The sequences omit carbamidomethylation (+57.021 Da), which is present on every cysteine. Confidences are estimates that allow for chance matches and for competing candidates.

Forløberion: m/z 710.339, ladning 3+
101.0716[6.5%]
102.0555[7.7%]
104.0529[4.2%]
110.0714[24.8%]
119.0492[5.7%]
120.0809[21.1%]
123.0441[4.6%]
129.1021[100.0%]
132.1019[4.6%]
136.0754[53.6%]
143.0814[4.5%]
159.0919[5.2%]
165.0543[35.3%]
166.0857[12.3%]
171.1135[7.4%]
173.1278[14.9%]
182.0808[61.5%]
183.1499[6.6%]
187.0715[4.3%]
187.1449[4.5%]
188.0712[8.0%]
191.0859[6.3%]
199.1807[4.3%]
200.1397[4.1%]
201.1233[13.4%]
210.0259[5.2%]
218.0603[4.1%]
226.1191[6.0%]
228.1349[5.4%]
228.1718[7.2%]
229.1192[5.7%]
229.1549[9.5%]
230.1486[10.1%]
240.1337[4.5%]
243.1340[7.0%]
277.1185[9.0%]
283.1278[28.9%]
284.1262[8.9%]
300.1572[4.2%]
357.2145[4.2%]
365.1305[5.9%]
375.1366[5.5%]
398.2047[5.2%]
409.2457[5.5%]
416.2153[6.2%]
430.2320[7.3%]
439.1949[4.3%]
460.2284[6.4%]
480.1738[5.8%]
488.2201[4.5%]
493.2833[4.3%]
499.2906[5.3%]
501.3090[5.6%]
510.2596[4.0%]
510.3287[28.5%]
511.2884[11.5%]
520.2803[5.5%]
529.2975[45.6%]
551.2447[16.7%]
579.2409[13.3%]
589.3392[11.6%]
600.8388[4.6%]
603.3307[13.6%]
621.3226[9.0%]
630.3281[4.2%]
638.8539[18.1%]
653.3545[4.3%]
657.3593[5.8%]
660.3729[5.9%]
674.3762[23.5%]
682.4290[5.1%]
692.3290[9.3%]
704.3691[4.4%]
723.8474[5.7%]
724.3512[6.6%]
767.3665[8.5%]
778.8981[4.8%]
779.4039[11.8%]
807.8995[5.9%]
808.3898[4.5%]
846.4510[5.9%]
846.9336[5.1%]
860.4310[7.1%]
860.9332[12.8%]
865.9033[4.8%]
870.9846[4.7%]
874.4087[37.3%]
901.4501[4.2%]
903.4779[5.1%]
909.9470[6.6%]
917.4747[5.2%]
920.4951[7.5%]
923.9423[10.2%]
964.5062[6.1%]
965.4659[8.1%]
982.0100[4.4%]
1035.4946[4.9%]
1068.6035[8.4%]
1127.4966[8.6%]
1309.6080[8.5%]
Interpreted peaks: y1 (182.0808) | y2 (283.1278) | b2 (228.1718) | b3 (357.2145) | b4 (520.2803) | b5 (621.3226) | b11 (1309.6080) | b12^2 (723.8474) | b13^2 (767.3665) | b15^2 (874.4087) | b16^2 (923.9423) | b14-H2O^2 (807.8995) | b14-NH3^2 (808.3898) | b15-NH3^2 (865.9033) | b17-H2O^2 (965.4659) | int(EGL) (300.1572) | int(HSVD) (439.1949) | imm E (102.0555) | imm H (110.0714) | imm Y (136.0754) | b12^2 iso1 (724.3512)
Shortlist:
- KVEYTPYEEGLHSVDVTY [0.99]
Chemical formula: C97H141N21O33
Explained intensity: 29%
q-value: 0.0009
Observed mass: 2127.995 Da
Residues the ladder does not order: K1-V2, P6-L11, V14-D15

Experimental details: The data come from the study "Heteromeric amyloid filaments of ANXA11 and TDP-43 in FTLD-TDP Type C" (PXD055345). Organism: Homo sapiens. Peptides were produced with chymotrypsin as the protease. Spectra from Q Exactive Plus, fragmentation method HCD.